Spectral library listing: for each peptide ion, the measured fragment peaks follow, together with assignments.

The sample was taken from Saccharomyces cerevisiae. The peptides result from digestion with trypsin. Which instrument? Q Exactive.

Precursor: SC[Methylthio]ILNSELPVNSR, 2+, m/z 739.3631
110.071 9
120.080 30
129.102 17
130.065 5
136.075 16
147.112 9
158.963 5
175.118 7 y1
181.060 5
187.144 10
197.127 9 internal PV
199.181 6
201.123 6
209.040 8 a2
215.138 10
216.097 16
233.164 5
234.122 25
237.035 64 b2
270.143 18
305.097 5
329.180 6
350.118 56 b3
376.192 8 y3
463.200 6 b4
524.273 6
555.289 8 y5-NH3
572.313 100 y5
631.317 6
685.394 42 y6
722.335 46
814.435 19 y7
821.395 21
822.399 23
901.470 49 y8
934.481 7
935.478 19
998.485 21 y9-NH3
1015.513 74 y9
1101.506 7
1111.562 19 y10-NH3
1128.597 38 y10
1129.583 22
1216.551 7 b11
Chance of being right: 99%